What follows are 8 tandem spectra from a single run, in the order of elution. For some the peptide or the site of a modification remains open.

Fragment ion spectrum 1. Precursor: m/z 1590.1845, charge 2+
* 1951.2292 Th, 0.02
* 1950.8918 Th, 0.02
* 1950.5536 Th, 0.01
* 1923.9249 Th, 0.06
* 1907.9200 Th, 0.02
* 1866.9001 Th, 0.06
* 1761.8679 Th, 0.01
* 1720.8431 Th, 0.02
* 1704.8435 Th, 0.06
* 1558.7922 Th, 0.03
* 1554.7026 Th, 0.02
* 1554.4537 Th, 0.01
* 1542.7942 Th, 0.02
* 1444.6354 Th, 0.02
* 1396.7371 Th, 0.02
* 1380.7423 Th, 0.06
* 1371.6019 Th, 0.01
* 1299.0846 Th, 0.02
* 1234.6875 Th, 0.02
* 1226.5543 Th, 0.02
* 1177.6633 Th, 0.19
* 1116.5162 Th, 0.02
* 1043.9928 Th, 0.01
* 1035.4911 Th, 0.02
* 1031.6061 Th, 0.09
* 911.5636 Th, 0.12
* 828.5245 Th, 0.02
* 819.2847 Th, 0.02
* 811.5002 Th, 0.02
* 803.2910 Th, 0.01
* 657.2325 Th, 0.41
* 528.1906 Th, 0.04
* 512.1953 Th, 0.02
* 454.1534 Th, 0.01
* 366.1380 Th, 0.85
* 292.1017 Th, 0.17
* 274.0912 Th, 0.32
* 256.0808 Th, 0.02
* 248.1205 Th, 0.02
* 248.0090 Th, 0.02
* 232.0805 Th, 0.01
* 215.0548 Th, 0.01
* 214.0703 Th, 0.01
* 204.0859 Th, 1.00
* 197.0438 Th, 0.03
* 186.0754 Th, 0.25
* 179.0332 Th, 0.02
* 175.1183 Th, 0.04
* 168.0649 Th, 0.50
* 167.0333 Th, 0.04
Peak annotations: none made
Rank 1: none found

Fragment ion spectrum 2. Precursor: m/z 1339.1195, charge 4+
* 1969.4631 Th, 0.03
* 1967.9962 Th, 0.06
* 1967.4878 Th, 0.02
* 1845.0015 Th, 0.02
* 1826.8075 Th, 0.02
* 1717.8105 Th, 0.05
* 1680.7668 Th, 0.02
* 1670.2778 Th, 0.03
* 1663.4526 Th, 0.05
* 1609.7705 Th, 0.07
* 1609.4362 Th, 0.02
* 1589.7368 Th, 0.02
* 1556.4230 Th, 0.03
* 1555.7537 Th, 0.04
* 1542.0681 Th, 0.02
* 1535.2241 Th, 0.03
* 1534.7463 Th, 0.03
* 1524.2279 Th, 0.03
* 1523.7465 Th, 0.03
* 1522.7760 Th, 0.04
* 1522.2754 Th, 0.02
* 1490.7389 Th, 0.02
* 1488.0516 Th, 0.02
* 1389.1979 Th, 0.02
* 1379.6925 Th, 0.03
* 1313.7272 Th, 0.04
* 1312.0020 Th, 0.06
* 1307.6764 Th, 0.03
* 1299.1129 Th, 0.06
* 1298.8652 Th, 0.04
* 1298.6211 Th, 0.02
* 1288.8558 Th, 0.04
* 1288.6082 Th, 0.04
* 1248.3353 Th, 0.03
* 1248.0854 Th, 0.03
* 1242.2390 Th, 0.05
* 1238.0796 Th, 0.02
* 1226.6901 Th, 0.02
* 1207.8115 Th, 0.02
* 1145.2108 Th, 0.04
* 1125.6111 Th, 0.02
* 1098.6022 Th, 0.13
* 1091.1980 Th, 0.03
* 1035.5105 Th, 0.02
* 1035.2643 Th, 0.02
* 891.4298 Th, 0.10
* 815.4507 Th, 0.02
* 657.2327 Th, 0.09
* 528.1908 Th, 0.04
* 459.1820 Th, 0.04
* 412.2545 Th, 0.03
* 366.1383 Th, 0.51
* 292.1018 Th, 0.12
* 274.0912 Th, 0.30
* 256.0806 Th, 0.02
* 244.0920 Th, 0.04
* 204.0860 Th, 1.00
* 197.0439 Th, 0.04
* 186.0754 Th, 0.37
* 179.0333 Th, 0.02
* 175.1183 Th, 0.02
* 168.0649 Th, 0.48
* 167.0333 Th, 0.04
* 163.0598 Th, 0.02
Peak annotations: y1 +R 175.1183, y6 815.4507, y9 +PSV 1098.6022, y10 +K 1226.6901, y11 +S 1313.7272, b2 +DQ 244.0920, b4 +NT 459.1820, b8 891.4298, oxonium HexNAc-2H2O 168.0649, oxonium HexNAc-H2O 186.0754, oxonium HexNAc 204.0860, oxonium HexHexNAc 366.1383, oxonium Hex2HexNAc 528.1908, Y2³⁺ 1379.6925, Y1²⁺ 1967.4878, int KPSV 412.2545, Y1²⁺ isotope 1967.9962
Rank 1: DQNTPVVHPPPTPGSC[Carbamidomethyl]GHGGVVNISKPSVVQLNWR, glycosylated (about 1623 Da of glycan, composition uncertain) (probable)

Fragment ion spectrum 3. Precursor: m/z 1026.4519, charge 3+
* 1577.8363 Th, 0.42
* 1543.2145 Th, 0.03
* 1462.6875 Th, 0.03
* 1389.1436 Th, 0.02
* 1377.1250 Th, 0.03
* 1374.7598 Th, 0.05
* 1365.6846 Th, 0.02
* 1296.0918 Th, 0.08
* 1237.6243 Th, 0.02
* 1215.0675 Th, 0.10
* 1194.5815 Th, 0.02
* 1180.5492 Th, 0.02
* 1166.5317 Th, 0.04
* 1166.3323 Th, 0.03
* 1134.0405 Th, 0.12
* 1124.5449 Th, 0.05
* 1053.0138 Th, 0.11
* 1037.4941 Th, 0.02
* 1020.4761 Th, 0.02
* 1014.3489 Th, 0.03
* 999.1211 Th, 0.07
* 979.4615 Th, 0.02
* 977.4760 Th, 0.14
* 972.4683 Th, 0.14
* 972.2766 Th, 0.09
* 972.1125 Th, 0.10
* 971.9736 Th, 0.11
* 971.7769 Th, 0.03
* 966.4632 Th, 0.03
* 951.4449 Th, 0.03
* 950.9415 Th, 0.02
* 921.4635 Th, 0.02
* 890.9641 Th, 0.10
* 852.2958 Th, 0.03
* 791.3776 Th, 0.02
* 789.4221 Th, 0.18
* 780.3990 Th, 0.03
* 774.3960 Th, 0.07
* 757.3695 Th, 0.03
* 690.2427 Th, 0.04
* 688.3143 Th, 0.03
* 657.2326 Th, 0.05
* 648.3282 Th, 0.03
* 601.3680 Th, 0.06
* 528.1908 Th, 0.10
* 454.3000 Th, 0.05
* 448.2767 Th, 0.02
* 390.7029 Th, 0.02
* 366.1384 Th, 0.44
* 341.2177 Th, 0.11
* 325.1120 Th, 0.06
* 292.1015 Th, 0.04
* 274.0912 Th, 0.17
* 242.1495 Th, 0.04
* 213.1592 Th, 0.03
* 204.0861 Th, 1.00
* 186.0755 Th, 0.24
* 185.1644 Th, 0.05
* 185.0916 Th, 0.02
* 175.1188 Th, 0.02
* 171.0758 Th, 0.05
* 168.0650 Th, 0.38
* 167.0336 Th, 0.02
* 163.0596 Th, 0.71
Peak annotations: y4 448.2767, y7 +PND 774.3960, y8 +F 921.4635, b2 +LV 213.1592, b3 +Q 341.2177, b4 +L 454.3000, b5 +F 601.3680, y7-NH3 757.3695, a2 185.1644, oxonium HexNAc-2H2O 168.0650, oxonium HexNAc-H2O 186.0755, oxonium HexNAc 204.0861, oxonium HexHexNAc 366.1384, oxonium Hex2HexNAc 528.1908, Y3³⁺ 648.3282, Y1²⁺ 789.4221, Y2²⁺ 890.9641, Y4²⁺ 1053.0138, Y5²⁺ 1134.0405, Y0 1374.7598, Y1 1577.8363, int QL 242.1495
Rank 1: LVQLFPNDTSLK, glycosylated (about 1703 Da of glycan, composition uncertain) (probable)

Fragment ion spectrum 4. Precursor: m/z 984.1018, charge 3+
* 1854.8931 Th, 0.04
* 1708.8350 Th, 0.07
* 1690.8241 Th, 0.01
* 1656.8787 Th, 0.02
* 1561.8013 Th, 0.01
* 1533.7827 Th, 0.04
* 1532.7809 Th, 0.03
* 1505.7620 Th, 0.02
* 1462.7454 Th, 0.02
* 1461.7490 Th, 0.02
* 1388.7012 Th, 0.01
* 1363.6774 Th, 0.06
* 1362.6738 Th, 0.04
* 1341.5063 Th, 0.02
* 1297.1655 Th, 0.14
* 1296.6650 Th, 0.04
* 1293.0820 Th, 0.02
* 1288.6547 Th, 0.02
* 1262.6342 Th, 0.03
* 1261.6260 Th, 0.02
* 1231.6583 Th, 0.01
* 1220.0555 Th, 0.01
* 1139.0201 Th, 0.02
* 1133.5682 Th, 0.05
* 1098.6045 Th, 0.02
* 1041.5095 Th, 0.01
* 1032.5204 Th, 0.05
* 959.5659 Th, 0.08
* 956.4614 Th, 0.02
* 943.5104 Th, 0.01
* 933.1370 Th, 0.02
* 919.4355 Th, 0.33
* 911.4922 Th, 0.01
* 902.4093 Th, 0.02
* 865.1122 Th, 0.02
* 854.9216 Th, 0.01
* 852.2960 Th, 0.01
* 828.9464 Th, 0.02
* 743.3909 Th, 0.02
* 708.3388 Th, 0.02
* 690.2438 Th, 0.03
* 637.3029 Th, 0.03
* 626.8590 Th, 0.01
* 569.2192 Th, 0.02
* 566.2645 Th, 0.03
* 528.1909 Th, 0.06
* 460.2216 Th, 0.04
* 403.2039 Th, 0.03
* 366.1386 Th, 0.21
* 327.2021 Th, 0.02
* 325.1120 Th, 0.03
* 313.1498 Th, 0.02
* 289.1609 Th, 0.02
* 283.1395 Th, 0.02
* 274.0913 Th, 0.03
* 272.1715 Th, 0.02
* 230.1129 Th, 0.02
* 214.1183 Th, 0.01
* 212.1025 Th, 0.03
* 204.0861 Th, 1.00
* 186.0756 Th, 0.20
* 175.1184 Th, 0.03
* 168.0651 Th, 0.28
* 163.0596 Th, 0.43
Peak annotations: none made
Rank 1: none found

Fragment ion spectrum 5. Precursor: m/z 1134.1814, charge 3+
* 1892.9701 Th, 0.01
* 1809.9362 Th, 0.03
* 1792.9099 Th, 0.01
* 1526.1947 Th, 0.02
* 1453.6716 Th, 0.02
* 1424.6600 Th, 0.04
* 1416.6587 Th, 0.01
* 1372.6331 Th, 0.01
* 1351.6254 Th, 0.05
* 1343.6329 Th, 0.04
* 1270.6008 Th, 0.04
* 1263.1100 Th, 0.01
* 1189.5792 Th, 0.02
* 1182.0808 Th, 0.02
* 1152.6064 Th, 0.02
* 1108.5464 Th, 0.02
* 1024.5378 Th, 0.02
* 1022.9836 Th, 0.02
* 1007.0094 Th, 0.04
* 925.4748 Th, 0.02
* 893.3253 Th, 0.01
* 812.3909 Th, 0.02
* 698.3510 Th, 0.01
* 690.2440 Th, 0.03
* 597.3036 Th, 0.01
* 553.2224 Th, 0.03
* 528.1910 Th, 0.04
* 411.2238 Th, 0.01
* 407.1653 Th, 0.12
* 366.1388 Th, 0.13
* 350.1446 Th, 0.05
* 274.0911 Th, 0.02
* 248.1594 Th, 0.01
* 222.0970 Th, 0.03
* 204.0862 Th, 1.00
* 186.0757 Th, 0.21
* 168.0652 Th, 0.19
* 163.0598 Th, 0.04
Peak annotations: y2 +TK 248.1594, y3 +Y 411.2238, y4 +W 597.3036, y5 +T 698.3510, y6 +N 812.3909, y7 +L 925.4748, y8 +V 1024.5378, y9 +Q 1152.6064, oxonium HexNAc-2H2O 168.0652, oxonium HexNAc-H2O 186.0757, oxonium HexNAc 204.0862, oxonium HexHexNAc 366.1388, oxonium Hex2HexNAc 528.1910, Y1²⁺ 1007.0094, Y2²⁺ 1108.5464, Y3²⁺ 1189.5792, Y4²⁺ 1270.6008, Y5²⁺ 1351.6254, Y0 1809.9362
Rank 1: LNDTTLQVLNTWYTK carrying about 1591 Da of N-glycan of unsettled composition (probable)

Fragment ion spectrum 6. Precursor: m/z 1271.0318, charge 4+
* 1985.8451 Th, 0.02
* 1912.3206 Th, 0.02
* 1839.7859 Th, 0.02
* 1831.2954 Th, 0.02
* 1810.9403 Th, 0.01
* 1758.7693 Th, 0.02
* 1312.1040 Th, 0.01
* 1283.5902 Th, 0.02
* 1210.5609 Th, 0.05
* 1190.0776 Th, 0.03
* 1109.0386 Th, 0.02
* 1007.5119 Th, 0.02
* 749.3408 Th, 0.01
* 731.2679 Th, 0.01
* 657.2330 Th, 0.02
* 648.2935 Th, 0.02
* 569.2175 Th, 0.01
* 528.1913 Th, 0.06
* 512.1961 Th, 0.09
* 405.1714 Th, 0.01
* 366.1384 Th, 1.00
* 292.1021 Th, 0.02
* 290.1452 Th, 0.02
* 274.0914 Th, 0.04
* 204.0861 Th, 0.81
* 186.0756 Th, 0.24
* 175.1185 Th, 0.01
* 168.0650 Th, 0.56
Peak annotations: y1 +R 175.1185, y2 +D 290.1452, y3 +D 405.1714, y6 +GSV 648.2935, y7 +T 749.3408, oxonium HexNAc-2H2O 168.0650, oxonium HexNAc-H2O 186.0756, oxonium HexNAc 204.0861, oxonium HexHexNAc 366.1384, oxonium HexHexNAcFuc 512.1961, oxonium Hex2HexNAc 528.1913, Y1²⁺ 1210.5609, Y1+Fuc²⁺ 1283.5902, Y2²⁺ 1312.1040
Rank 1: SLGSGGSVSQLFSNFTGSVDDR carrying about 2864 Da of N-glycan of unsettled composition (probable)

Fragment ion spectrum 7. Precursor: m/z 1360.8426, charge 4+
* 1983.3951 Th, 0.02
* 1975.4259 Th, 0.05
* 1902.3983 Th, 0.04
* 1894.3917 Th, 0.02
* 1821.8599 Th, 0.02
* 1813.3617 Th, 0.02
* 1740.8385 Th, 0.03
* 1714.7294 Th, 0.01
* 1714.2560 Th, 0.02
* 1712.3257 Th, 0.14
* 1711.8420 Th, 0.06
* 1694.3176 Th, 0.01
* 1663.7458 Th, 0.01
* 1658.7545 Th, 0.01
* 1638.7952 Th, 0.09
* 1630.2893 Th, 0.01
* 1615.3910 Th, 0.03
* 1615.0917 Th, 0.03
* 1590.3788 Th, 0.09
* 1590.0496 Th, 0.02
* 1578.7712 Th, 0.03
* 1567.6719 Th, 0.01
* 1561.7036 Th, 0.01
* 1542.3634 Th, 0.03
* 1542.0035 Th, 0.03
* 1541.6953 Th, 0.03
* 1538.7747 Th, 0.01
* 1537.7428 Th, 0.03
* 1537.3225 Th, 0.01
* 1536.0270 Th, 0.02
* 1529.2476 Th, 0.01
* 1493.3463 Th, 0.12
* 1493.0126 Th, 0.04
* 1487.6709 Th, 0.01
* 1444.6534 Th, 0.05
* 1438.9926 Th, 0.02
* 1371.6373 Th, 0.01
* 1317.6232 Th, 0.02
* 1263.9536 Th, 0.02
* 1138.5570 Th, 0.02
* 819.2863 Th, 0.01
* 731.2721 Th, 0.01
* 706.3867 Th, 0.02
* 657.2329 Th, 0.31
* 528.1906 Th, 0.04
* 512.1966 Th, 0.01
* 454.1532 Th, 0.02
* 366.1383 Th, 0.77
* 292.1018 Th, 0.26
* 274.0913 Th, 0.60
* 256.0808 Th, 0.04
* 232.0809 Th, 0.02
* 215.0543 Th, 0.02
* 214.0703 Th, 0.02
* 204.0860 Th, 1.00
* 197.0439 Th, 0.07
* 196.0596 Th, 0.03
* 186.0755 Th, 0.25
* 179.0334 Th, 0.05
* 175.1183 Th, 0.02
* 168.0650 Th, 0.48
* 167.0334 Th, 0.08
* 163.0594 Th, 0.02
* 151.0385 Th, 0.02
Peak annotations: none made
Rank 1: unknown

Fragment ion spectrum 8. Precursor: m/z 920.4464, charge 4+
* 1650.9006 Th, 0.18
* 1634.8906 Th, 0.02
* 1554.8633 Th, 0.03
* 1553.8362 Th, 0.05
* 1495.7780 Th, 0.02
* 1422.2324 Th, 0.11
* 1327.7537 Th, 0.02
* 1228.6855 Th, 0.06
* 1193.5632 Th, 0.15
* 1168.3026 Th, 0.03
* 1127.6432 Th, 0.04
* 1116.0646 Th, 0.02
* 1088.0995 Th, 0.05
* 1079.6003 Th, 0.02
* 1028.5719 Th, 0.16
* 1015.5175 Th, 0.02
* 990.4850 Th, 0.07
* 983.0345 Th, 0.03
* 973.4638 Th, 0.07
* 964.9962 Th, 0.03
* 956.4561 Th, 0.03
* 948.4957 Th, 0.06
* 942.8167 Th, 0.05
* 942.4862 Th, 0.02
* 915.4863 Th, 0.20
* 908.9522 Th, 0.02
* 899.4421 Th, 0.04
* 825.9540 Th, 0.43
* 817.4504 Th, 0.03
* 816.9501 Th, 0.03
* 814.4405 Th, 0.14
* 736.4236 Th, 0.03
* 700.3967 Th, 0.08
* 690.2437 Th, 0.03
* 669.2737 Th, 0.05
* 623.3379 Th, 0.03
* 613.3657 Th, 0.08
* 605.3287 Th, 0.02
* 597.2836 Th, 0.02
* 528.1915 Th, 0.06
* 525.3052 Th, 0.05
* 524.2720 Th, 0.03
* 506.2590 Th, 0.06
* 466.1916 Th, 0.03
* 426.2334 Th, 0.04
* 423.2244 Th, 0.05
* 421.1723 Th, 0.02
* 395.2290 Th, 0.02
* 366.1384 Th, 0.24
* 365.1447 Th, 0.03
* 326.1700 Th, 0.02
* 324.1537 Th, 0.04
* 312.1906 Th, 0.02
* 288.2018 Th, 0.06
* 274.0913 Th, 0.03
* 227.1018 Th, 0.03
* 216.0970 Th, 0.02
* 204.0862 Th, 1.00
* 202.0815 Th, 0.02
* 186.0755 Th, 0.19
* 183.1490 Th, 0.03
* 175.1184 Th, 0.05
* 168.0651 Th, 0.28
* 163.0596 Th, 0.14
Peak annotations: none made
Rank 1: none found

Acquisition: The peptides result from digestion with trypsin. The fragmentation method was HCD.